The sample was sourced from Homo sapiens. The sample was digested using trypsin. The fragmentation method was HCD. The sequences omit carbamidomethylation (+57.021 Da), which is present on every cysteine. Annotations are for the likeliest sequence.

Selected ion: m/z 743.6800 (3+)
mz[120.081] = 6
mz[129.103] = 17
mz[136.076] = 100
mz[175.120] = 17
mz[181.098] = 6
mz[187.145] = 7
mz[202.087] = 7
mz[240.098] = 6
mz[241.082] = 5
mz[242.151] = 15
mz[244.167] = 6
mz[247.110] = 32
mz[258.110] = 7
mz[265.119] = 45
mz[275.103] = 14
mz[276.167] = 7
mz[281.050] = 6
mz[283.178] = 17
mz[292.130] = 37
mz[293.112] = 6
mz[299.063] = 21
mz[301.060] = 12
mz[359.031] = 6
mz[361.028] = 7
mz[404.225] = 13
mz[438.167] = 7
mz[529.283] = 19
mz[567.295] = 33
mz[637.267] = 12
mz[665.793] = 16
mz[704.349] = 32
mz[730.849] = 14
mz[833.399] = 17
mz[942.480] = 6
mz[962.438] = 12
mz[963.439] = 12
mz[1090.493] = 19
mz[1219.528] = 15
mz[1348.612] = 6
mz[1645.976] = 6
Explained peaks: {"175.120": "y1 +R", "276.167": "y2 +T", "404.225": "y3 +Q", "567.295": "y4 +Y", "704.349": "y5 +H", "833.399": "y6 +E", "962.438": "y7 +E", "1090.493": "y8 +Q", "1219.528": "y9 +E", "730.849": "y11++ +LQ", "293.112": "b2 +EY", "665.793": "y10-NH3++", "275.103": "b2-H2O", "438.167": "b3-H2O", "637.267": "b5-H2O", "265.119": "a2", "240.098": "int(QE-H2O)", "242.151": "int(LQ)", "258.110": "int(QE)", "292.130": "int(YQ)", "136.076": "imm. Y", "963.439": "y7 M+1"}
Candidates:
#1 EYYQALLQEQEEHYQTR via the M+1 peak | 90%
Matched intensity: 70%
Cleavages seen: 11 of 16
Source protein: Chondroitin sulfate N-acetylgalactosaminyltransferase 2 (CSGALNACT2, Q8N6G5)
Position in protein: 55-71